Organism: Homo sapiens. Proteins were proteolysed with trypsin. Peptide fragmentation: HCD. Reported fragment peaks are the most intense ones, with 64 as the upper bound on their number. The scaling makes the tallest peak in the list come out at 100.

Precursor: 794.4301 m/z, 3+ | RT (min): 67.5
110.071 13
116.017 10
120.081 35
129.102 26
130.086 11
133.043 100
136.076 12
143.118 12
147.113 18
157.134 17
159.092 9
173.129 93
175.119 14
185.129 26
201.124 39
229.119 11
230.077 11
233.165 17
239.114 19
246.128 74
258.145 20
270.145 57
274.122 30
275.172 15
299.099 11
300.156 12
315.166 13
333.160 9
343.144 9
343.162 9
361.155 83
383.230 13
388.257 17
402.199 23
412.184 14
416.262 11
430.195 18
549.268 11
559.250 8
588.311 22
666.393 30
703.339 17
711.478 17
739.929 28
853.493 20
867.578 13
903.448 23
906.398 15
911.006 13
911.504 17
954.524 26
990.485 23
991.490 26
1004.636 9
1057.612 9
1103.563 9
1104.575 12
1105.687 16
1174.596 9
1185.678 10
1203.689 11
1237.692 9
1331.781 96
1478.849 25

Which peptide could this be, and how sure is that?
SLC(cam)LSN(deam)GGIFPETHRPLLLQK, 99%

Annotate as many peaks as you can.
133.043 immonium C(cam)
1331.781 y11
173.129 a2
361.155 b3
246.128 internal LC(cam)-CO
201.124 b2
120.081 immonium F
274.122 internal LC(cam)
666.393 y11^2
739.929 y12^2
954.524 y17^2
129.102 y1-H2O
1478.849 y12
258.145 y2-NH3
853.493 y15^2
239.114 internal TH
147.113 y1
911.504 y16^2 13C
711.478 y6
388.257 y3
1105.687 y9
275.172 y2
911.006 y16^2
110.071 immonium H
867.578 y7
130.086 y1-NH3
230.077 internal N(deam)GG
343.162 internal N(deam)GGI
1004.636 y8
343.144 b3-H2O
333.160 a3

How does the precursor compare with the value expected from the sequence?
The calculated m/z is 794.4264, so the error is +4.7 ppm.